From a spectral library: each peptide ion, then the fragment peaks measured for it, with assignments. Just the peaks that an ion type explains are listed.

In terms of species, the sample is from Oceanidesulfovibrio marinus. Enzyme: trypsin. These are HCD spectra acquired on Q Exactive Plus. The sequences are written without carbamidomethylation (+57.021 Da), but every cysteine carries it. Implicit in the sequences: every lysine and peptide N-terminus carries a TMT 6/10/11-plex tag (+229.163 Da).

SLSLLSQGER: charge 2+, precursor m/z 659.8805
101.0713 9.1 Imm-Q
112.0871 7.3 Imm-R-NH3
158.0922 14.1 y1-NH3
175.1187 79.0 y1
230.1699 100.0 tag ion
317.2016 22.3 b1
344.1555 10.7 y3-NH3
430.2853 13.7 b2
517.3178 8.8 b3
576.2756 7.4 y5
630.4025 20.8 b4
650.8708 38.2 parent-H2O(2+)
743.4846 22.6 b5
889.4720 13.0 y8
1002.5560 9.9 y9
1144.6346 9.9 b9
Certainty: firm, 99%